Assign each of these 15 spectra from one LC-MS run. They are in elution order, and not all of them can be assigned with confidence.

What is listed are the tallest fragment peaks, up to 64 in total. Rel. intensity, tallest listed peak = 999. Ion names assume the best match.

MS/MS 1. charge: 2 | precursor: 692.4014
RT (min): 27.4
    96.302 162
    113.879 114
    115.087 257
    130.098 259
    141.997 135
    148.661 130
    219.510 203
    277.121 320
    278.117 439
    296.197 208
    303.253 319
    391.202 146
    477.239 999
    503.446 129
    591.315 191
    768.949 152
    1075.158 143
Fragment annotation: -
Proposed peptide: no peptide assigned

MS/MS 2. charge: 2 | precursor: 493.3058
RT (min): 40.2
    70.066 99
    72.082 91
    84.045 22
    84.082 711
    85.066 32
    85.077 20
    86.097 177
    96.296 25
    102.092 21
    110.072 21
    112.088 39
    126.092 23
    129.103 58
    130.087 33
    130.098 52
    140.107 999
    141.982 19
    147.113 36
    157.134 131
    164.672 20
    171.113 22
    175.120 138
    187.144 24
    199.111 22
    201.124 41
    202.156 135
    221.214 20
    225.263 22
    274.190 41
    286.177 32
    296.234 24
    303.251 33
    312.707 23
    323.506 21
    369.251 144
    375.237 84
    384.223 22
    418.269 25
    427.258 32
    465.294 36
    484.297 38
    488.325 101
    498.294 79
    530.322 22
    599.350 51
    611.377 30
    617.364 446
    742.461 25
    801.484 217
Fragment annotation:
- 72.08: immonium V
- 84.05: immonium E-H2O
- 86.10: immonium L/I
- 112.09: immonium R-NH3
- 157.13: a1
- 175.12: y1
- 274.19: y2
- 369.25: b2
- 375.24: y3
- 427.26: K[+56.0262]EI internal
- 484.30: prec-H2O^2+
- 488.33: y4
- 498.29: b3
- 599.35: y5-H2O
- 611.38: b4
- 617.36: y5
- 801.48: y6
Proposed peptide: K[+56.0262]K[+56.0262]EITVR, fairly confident
Source protein: Probable ATP-dependent RNA helicase DDX17 (DDX17, Q92841)
Species: Homo sapiens

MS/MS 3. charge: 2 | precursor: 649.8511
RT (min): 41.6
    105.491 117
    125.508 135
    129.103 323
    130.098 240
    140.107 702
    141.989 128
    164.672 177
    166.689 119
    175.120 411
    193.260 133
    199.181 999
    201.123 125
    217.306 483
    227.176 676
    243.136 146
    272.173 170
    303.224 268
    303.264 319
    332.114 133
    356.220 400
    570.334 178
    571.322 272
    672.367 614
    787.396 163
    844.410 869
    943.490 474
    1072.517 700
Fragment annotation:
- 175.12: y1
- 199.18: a2
- 227.18: b2
- 243.14: IE internal
- 356.22: b3
- 571.32: y4
- 672.37: y5
- 787.40: y6
- 844.41: y7
- 943.49: y8
- 1072.52: y9
Proposed peptide: IIEVGDTPK[+56.0262]DR, fairly confident

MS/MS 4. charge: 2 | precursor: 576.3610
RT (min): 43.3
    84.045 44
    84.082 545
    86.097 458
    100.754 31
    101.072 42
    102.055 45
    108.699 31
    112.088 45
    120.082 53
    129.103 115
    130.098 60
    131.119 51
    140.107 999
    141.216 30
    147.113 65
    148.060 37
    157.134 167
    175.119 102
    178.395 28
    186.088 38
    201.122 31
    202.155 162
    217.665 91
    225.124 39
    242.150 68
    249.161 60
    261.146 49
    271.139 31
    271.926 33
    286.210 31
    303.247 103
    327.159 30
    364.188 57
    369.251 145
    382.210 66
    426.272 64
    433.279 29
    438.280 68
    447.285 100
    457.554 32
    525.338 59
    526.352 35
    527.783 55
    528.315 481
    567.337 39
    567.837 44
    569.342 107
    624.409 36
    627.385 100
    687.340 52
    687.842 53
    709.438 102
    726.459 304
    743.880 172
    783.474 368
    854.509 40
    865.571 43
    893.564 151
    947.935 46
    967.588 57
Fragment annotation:
- 84.08: immonium K-NH3
- 86.10: immonium L/I
- 129.10: y1-H2O
- 147.11: y1
- 157.13: a1
- 369.25: b2
- 382.21: PGGGL internal
- 426.27: b3
- 525.34: b4
- 528.32: y6
- 624.41: b5
- 627.39: y7
- 726.46: y8
- 783.47: y9
- 967.59: y10
Proposed peptide: K[+56.0262]K[+56.0262]GVVPGGGLK, fairly confident
Source protein: Eukaryotic translation initiation factor 3 subunit J (EIF3J, O75822)
Species: Homo sapiens

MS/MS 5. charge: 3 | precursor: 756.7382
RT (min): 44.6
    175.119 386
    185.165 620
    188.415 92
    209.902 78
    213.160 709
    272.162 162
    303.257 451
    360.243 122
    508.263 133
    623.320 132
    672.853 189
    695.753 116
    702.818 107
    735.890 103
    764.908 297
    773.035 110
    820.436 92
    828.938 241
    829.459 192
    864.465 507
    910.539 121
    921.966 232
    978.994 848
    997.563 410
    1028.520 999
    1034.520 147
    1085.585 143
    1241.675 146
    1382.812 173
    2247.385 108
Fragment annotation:
- 175.12: y1
- 185.17: a2
- 213.16: b2
- 508.26: y8^2+
- 623.32: y10^2+
- 672.85: y11^2+
- 764.91: y12^2+
- 820.44: y13-NH3^2+
- 828.94: y13^2+
- 864.47: y14^2+
- 921.97: y15^2+
- 978.99: y16^2+
- 1028.52: y17^2+
Proposed peptide: VLVNDAQK[+56.0262]VTEGQQERLER, fairly confident
Source protein: Transcription intermediary factor 1-beta (TRIM28, Q13263)
Species: Homo sapiens

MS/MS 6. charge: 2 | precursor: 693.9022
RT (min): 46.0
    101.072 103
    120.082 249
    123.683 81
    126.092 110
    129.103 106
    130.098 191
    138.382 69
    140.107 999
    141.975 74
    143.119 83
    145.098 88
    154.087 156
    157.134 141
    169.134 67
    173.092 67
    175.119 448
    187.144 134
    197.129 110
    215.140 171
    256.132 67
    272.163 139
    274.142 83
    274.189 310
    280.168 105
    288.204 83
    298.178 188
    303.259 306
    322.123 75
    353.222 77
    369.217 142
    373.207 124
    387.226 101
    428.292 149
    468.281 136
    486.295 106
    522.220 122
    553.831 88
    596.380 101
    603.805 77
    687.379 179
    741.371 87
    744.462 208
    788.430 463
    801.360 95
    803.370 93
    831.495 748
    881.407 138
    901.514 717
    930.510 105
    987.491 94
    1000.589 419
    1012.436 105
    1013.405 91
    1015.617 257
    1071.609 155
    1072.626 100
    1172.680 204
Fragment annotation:
- 175.12: y1
- 187.14: a2
- 197.13: b2-H2O
- 215.14: b2
- 256.13: TTA-H2O internal
- 272.16: TAV internal
- 274.14: TTA internal
- 274.19: y2
- 298.18: b3-H2O
- 369.22: b4-H2O
- 373.21: TTAV internal
- 387.23: b4
- 468.28: b5-H2O
- 486.30: b5
- 687.38: y5
- 788.43: y6
- 901.51: y7
- 1000.59: y8
- 1172.68: y10
Proposed peptide: LTTAVITNK[+56.0262]DVR, fairly confident
Source protein: Eukaryotic translation initiation factor 3 subunit E (EIF3E, P60228)
Species: Homo sapiens

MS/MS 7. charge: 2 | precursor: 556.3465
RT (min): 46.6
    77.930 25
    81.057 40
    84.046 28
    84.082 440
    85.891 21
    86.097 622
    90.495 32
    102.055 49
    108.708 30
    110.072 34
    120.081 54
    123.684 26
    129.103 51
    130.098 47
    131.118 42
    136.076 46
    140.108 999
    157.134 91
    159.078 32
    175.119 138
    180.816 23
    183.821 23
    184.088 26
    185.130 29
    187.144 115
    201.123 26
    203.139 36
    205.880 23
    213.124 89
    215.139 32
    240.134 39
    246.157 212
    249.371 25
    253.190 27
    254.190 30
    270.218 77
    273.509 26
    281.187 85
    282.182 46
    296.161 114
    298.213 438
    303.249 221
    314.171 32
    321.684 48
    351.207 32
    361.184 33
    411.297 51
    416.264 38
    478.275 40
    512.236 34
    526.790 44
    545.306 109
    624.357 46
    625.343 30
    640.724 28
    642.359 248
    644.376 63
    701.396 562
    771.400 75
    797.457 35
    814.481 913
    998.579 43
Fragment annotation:
- 86.10: immonium L/I
- 175.12: y1
- 246.16: y2
- 270.22: a2
- 281.19: b2-NH3
- 298.21: b2
- 361.18: y3
- 411.30: b3
- 545.31: y4
- 644.38: y5
- 701.40: y6
- 797.46: y7-NH3
- 814.48: y7
Proposed peptide: LK[+56.0262]LGVK[+56.0262]DAR, fairly confident
Source protein: Polymerase delta-interacting protein 3 (POLDIP3, Q9BY77)
Species: Homo sapiens

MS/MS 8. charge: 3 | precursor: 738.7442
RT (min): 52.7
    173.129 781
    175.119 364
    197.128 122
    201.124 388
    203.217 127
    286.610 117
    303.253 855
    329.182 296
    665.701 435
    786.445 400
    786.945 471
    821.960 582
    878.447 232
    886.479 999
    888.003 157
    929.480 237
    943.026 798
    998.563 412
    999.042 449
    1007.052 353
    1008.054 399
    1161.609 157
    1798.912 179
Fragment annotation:
- 173.13: a2
- 175.12: y1
- 201.12: b2
- 329.18: b3
- 786.45: y13^2+
- 786.95: y13^2+ isotope
- 821.96: y14^2+
- 886.48: y15^2+
- 929.48: b9
- 943.03: y16^2+
- 1007.05: y17^2+
Proposed peptide: TVQIEASTVEIEERGVK[+56.0262]LR at M+1, tentative

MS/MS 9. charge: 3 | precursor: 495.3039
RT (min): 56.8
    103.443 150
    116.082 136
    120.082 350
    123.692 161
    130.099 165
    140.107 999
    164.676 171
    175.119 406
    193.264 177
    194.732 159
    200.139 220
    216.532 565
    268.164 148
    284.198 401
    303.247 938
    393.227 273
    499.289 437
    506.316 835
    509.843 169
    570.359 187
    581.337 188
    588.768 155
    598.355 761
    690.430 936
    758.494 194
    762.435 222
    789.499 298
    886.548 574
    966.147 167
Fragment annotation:
- 120.08: immonium F
- 175.12: y1
- 284.20: b2
- 393.23: y3
- 499.29: b4
- 506.32: y4
- 570.36: a5
- 581.34: b5-NH3
- 598.36: b5
- 690.43: y5
- 789.50: y6
- 886.55: y7
Proposed peptide: VK[+56.0262]TNVPVK[+56.0262]LFAR, fairly confident
Source protein: RNA-binding protein Raly (RALY, Q9UKM9)
Species: Homo sapiens

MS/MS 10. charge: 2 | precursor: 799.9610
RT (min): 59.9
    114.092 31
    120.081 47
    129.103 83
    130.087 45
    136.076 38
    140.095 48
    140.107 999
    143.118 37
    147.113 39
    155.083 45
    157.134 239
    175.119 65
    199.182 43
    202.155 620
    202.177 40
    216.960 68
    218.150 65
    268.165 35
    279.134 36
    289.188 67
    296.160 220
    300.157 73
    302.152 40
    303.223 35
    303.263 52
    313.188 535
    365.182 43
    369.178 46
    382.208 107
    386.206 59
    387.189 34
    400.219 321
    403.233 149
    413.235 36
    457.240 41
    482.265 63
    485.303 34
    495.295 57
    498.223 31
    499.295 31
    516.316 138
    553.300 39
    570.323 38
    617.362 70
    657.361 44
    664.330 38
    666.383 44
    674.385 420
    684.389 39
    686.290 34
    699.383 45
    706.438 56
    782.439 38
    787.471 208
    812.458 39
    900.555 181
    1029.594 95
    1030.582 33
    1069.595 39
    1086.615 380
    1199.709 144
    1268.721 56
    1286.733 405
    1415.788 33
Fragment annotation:
- 129.10: y1-H2O
- 130.09: y1-NH3
- 147.11: y1
- 157.13: a1
- 218.15: y2
- 289.19: y3
- 296.16: b2-NH3
- 300.16: LGE internal
- 313.19: b2
- 382.21: b3-H2O
- 386.21: y4-NH3
- 387.19: SLGE internal
- 400.22: b3
- 403.23: y4
- 495.30: b4-H2O
- 499.30: y5-NH3
- 516.32: y5
- 553.30: b5-NH3
- 570.32: b5
- 617.36: y6
- 657.36: y7-NH3
- 674.39: y7
- 699.38: y14-NH3^2+
- 787.47: y8
- 812.46: b7
- 900.56: y9
- 1029.59: y10
- 1069.60: y11-NH3
- 1086.62: y11
- 1199.71: y12
- 1268.72: y13-H2O
- 1286.73: y13
Proposed peptide: K[+56.0262]QSLGELIGTLNAAK, fairly confident
Source protein: Triosephosphate isomerase (TPI1, P60174)
Species: Homo sapiens

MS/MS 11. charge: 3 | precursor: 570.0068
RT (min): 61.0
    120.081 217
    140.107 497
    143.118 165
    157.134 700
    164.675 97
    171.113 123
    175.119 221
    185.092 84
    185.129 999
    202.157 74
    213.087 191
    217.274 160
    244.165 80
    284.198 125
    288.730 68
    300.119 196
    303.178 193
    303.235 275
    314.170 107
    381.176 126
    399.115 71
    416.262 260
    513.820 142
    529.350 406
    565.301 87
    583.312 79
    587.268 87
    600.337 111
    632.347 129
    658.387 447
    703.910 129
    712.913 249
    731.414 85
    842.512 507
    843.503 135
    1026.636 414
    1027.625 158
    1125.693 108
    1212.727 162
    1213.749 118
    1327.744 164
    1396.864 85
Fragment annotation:
- 157.13: a2
- 175.12: y1
- 185.09: PD-CO internal
- 185.13: b2
- 213.09: PD internal
- 284.20: b3
- 300.12: PDS internal
- 303.18: y2
- 314.17: K[+56.0262]E internal
- 416.26: y3
- 513.82: y7^2+
- 529.35: y4
- 565.30: b6-H2O
- 583.31: b6
- 658.39: y5
- 703.91: y11-H2O^2+
- 712.91: y11^2+
- 842.51: y6
- 1026.64: y7
- 1125.69: y8
- 1212.73: y9
- 1327.74: y10
Proposed peptide: ALVPDSVK[+56.0262]K[+56.0262]ELLQR, fairly confident
Source protein: Transcription and mRNA export factor ENY2 (ENY2, Q9NPA8)
Species: Homo sapiens

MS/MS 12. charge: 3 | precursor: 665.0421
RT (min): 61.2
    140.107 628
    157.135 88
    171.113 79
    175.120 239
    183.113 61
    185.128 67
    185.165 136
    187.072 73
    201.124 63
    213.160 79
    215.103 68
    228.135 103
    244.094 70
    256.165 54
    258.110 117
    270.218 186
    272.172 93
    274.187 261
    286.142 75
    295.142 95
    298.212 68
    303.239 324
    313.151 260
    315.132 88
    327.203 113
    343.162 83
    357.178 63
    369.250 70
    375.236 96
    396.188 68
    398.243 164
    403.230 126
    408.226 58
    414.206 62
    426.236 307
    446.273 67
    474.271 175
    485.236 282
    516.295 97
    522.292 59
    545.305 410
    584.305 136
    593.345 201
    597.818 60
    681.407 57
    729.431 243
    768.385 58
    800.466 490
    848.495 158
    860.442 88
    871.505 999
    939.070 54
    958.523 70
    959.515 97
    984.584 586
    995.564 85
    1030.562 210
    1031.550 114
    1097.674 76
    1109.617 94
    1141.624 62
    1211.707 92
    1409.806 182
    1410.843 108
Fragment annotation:
- 157.14: IA-CO internal
- 171.11: AV internal
- 175.12: y1
- 185.13: IA internal
- 187.07: DA internal
- 215.10: VD internal
- 228.14: b3
- 256.17: AK[+56.0262] internal
- 258.11: DAA internal
- 274.19: y2
- 286.14: AVD internal
- 295.14: PTN-H2O internal
- 298.21: IIA internal
- 313.15: PTN internal
- 327.20: AAK[+56.0262] internal
- 343.16: b4
- 357.18: AVDA internal
- 369.25: IIAA internal
- 396.19: b5-H2O
- 398.24: AAK[+56.0262]A internal
- 403.23: y3
- 414.21: b5
- 426.24: PTNI internal
- 474.27: y4
- 485.24: b6
- 545.31: y5
- 584.31: b7
- 729.43: y6
- 800.47: y7
- 871.51: y8
- 984.58: y9
- 1097.67: y10
- 1211.71: y11
- 1409.81: y13
Proposed peptide: GAVDAAVPTNIIAAK[+56.0262]AAEVR, fairly confident
Source protein: V-type proton ATPase subunit H (ATP6V1H, Q9UI12)
Species: Homo sapiens

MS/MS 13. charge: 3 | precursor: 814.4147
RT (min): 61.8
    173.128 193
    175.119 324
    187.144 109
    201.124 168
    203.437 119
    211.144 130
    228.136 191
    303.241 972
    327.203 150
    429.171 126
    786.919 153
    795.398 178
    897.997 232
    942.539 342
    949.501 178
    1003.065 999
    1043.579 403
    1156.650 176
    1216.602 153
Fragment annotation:
- 173.13: a2
- 175.12: y1
- 201.12: b2
- 942.54: y8
- 1043.58: y9
Proposed peptide: TVDFTQDSN[+0.9840]YLLTGGQDK[+56.0262]LLR, doubtful; TVDFTQDSNYLLTGGQDK[+56.0262]LLR at M+1, doubtful; TVDFTQ[+0.9840]DSNYLLTGGQDK[+56.0262]LLR, doubtful
The extra dalton could be deamidation or an isotope peak.

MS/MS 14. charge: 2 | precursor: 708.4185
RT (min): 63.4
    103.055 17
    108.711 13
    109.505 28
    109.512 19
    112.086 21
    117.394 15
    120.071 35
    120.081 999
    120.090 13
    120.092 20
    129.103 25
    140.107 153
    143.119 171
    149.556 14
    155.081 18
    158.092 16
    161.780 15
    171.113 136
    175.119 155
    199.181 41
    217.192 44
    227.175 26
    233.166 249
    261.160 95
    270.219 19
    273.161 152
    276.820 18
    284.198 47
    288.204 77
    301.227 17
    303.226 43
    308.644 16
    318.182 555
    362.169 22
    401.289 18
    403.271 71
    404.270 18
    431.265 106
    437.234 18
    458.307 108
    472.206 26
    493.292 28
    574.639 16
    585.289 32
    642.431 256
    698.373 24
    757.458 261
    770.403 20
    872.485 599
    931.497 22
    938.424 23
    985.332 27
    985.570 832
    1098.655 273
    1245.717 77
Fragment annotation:
- 112.09: immonium R-NH3
- 120.08: immonium F
- 143.12: a2
- 158.09: y1-NH3
- 171.11: b2
- 175.12: y1
- 199.18: II-CO internal
- 227.18: II internal
- 233.17: LF-CO internal
- 261.16: LF internal
- 284.20: GIL internal
- 288.20: y2
- 318.18: b3
- 401.29: y3
- 403.27: a4
- 431.27: b4
- 458.31: y4
- 472.21: DDK[+56.0262]G internal
- 493.29: y8^2+
- 642.43: y5
- 757.46: y6
- 872.49: y7
- 985.57: y8
- 1098.66: y9
- 1245.72: y10
Proposed peptide: GLFIIDDK[+56.0262]GILR, fairly confident

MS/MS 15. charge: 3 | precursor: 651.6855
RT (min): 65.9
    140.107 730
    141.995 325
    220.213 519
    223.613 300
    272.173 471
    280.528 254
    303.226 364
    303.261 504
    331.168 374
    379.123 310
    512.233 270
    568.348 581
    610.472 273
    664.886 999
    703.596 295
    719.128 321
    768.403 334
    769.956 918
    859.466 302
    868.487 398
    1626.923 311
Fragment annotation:
- 331.17: y5^2+
- 768.40: y12^2+
- 859.47: b8
- 868.49: y14^2+
Proposed peptide: QSLSKPAFFRQNSERR at M+2, tentative

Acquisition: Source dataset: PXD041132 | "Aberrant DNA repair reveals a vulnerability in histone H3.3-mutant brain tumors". Taxon: Homo sapiens. The sample: run type: blank. Protease used: trypsin. Mass spectrometer Q Exactive HF, fragmentation HCD.